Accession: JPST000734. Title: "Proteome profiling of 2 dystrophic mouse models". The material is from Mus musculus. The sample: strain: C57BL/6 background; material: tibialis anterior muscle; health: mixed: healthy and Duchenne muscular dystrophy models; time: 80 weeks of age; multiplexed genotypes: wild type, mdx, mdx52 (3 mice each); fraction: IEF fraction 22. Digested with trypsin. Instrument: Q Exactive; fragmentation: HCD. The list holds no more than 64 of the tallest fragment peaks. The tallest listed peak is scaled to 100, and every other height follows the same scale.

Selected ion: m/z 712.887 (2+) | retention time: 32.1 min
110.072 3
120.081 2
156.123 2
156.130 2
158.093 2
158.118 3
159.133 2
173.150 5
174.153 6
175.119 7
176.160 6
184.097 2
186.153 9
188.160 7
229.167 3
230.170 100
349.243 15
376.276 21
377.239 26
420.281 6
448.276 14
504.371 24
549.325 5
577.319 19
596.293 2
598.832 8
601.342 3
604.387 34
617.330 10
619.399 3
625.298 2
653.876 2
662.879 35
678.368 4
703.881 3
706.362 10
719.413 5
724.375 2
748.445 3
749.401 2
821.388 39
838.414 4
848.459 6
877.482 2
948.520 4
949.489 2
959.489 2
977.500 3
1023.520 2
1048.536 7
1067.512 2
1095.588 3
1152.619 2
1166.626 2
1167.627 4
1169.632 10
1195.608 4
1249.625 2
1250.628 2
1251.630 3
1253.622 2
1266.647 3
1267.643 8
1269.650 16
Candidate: [TMT6plex]-FAEEDK[Succinyl]K[TMT6plex] (prob. 90%)
Modified residues: a TMT 6/10/11-plex tag on the N-terminus, succinylation on K6 and a TMT 6/10/11-plex tag on K7
Intensity explained: 58%
Bonds covered: 6 of 6
Protein match: Endoplasmic reticulum chaperone BiP (Hspa5, P20029)
Order not fixed by the main ion series: none
Interpreted peaks:
F immonium: 120.081
intact tag: 230.170
a1: 349.243
y1: 376.276
b1: 377.239
a2: 420.281
b2: 448.276
a3: 549.325
b3: 577.319
y2: 604.387
a4: 678.368
precursor-H2O 2+: 703.881
b4: 706.362
y3: 719.413
b5: 821.388
y4: 848.459
y5-H2O: 959.489
y5: 977.500
y6: 1048.536